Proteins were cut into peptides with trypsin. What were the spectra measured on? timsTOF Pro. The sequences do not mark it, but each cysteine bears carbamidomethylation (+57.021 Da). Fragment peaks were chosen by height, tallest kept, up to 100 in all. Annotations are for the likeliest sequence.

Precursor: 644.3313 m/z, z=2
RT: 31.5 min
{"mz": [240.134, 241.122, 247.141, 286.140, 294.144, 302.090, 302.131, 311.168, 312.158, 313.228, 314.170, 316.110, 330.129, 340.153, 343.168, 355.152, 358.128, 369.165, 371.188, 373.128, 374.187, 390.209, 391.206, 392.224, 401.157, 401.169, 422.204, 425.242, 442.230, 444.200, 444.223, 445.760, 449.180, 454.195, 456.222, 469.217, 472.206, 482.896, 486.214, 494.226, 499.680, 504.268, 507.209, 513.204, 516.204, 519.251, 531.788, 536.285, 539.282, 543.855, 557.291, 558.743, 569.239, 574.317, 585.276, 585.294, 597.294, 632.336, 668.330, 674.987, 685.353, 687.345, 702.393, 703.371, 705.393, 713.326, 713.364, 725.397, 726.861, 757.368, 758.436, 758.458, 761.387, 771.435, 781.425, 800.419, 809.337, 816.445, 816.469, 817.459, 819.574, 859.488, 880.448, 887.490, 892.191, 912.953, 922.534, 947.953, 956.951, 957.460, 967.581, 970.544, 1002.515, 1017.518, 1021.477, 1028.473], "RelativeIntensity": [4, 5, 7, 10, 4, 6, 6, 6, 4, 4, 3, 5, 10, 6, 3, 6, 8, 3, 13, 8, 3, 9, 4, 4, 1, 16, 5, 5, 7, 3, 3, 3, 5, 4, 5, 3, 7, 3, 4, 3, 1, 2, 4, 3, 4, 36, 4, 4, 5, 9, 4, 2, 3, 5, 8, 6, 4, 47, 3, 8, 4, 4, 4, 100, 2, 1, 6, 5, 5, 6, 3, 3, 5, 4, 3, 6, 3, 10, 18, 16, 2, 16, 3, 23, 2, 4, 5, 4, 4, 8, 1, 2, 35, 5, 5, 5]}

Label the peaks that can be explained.
y(3) 390.209 | y(4) 519.251 | y(5) 632.336 | y(6) 703.371 | y(7) 816.469 | y(8) 887.490 | y(9) 1002.515 | b(3) 286.140 | b(4) 401.169 | b(5) 472.206 | b(6) 585.294 | y(6)-H2O 685.353 | b(5)-H2O 454.195 | b(9)-H2O 880.448 | a(6) 557.291 | internal ALE 314.170 | internal DVD 330.129

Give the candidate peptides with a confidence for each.
* ADVDALALESQR (99%)

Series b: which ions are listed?
b3, b4, b5 and b6.